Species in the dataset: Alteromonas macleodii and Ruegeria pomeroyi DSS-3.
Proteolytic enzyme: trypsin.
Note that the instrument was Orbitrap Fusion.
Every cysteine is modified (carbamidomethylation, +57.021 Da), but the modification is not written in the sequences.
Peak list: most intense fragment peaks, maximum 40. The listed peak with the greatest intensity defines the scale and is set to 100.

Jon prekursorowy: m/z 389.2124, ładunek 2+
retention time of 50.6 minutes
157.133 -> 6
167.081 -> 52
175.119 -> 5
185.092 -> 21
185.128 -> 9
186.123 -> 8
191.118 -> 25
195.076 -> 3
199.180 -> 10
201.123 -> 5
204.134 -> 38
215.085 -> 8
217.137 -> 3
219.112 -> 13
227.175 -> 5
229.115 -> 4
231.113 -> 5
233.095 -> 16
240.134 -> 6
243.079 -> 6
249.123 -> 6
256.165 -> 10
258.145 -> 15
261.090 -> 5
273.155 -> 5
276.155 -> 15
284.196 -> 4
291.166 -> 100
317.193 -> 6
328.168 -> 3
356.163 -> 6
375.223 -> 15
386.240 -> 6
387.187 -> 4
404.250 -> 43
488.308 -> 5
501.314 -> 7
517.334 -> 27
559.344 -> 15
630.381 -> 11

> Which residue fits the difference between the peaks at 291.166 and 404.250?
A difference of 113.084 is observed; it matches leucine or isoleucine (L/I), residue mass 113.084.

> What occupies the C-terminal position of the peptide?
K, that is, lysine.

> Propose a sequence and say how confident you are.
EMLLSGK (0.99)

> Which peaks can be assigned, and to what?
186.123 = y2-H2O | 199.180 = LL-CO internal | 201.123 = LS internal | 204.134 = y2 | 227.175 = LL internal | 233.095 = a2 | 240.134 = LSG-H2O internal | 243.079 = b2-H2O | 258.145 = LSG internal | 261.090 = b2 | 273.155 = y3-H2O | 291.166 = y3 | 356.163 = b3-H2O | 386.240 = y4-H2O | 404.250 = y4 | 517.334 = y5

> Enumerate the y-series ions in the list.
y2, y3, y4 and y5.

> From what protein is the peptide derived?
Pyruvate dehydrogenase E1 component subunit alpha (pdhA, Q5LR89, Ruegeria pomeroyi), residues 282 to 288.